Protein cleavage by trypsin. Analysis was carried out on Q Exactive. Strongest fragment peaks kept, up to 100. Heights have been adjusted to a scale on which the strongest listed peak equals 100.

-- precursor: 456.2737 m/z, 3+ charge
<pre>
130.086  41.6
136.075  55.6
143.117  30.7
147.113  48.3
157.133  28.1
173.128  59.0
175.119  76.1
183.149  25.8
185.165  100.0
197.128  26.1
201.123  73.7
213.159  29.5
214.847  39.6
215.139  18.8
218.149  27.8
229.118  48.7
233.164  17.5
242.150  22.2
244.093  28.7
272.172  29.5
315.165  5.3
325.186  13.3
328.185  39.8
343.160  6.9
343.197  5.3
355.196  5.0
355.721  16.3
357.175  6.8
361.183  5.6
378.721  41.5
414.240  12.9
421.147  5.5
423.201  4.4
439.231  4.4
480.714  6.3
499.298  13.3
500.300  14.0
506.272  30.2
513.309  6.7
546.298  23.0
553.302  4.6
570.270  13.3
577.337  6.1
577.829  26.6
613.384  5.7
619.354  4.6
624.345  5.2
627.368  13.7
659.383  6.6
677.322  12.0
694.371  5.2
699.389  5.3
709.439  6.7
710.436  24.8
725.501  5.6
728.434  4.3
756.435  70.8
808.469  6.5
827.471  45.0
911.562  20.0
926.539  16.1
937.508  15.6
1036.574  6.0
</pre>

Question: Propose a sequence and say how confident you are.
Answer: VIDLVAPIGKGQ(deam)R (very strong, 98%)

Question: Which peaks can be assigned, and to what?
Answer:
- 175.119: y1
- 361.183: y3
- 546.298: y5
- 659.383: y6
- 756.435: y7
- 378.721: y7 2+
- 827.471: y8
- 414.240: y8 2+
- 926.539: y9
- 577.829: y11 2+
- 213.159: b2
- 328.185: b3
- 185.165: a2
- 315.165: int(KGQ(deam))

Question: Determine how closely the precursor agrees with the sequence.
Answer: The calculated m/z is 456.2733, so the error is +0.9 ppm.

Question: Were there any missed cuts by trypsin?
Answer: missed=1; after K10.

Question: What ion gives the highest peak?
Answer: m/z 185.165 = a2; the first 2 residues (VI), charge 1+, minus CO.

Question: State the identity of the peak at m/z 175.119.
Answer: The ion y1 gives the peak at m/z 175.119; it corresponds to the last residue (R), charge 1+.